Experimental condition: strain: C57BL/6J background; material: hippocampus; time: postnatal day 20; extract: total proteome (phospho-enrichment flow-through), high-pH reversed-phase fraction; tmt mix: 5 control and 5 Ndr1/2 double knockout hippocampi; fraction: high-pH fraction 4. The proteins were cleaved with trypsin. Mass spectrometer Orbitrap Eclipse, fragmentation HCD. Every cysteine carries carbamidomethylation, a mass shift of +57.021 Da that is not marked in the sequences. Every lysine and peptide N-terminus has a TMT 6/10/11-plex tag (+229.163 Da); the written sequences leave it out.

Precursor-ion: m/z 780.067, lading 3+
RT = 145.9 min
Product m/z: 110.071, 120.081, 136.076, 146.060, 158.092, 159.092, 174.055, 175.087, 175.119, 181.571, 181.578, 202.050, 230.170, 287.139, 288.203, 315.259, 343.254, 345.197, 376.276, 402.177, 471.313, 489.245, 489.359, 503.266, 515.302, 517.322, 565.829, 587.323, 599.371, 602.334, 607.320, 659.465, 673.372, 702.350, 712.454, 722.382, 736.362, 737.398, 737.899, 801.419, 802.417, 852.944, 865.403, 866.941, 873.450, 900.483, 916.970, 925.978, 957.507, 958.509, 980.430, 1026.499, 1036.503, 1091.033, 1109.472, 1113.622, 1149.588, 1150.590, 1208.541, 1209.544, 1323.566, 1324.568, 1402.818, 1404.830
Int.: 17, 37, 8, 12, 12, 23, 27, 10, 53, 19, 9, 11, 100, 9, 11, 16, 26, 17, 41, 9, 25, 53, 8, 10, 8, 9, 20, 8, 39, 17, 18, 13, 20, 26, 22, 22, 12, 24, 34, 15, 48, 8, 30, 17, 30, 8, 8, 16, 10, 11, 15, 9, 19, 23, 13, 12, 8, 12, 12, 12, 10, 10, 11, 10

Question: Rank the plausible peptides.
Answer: LQQLFRDVEDEETW[Dioxidation]IR (0.90)

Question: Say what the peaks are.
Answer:
175.119 y1
288.203 y2
607.320 y4
736.362 y5
865.403 y6
980.430 y7
1109.472 y8
1208.541 y9
1323.566 y10
343.254 b1
471.313 b2
599.371 b3
712.454 b4
565.829 b7(2+)
737.398 b10(2+)
916.970 b13(2+)
158.092 y1-NH3
489.245 y3-NH3
1113.622 b7-NH3
315.259 a1
120.081 imm. F
159.092 imm. W
230.170 intact tag
737.899 b10(2+) iso1
1209.544 y9 iso1
1324.568 y10 iso1

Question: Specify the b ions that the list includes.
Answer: b1, b2, b3, b4, b7, b10 and b13.

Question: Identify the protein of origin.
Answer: Spectrin alpha chain, non-erythrocytic 1 (Sptan1, P16546), residues 786 to 801.

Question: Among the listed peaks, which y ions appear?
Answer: y1, y2, y4, y5, y6, y7, y8, y9 and y10.

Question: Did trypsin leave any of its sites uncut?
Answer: Uncut after R6; total 1.